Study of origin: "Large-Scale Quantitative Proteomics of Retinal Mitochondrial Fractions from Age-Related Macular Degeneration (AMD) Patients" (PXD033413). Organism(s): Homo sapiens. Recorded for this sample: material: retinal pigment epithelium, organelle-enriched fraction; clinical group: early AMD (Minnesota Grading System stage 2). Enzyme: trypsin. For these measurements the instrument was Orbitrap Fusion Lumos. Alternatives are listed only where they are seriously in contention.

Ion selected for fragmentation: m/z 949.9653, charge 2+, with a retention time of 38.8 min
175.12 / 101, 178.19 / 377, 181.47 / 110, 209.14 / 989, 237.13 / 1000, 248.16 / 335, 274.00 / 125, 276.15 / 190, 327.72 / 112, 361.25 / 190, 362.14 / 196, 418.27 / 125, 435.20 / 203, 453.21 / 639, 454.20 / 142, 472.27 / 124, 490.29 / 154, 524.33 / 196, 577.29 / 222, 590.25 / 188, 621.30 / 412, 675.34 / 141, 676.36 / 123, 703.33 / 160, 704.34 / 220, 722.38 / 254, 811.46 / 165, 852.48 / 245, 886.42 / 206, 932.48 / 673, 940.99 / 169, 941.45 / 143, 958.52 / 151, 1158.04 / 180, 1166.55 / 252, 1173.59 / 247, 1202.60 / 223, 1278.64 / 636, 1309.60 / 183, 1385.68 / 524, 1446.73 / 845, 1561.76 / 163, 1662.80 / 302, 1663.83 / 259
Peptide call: HVTDPAPC(cam)STSGVTAGLTK
Match confidence: 99%
Modifications: carbamidomethylation on C8
Error: -2.3 ppm
Share of listed intensity explained: 51%
Species: Homo sapiens
Precursor neutral mass: 1897.916 Da
Peptide ends: one end was not made by the enzyme
Stretches of unproven order: H1-V2, P7-V13, T14-A15, T18-K19
Assignments: 237.13 is b2; 209.14 is a2; 1446.73 is y15; 453.21 is b4; 1278.64 is y13; 621.30 is b6; 248.16 is y2; 1662.80 is y17; 435.20 is b4-H2O; 361.25 is y3; 1309.60 is b13; 1561.76 is y16; 941.45 is p-NH3²⁺; 675.34 is y14²⁺; 418.27 is y4; 472.27 is y5-NH3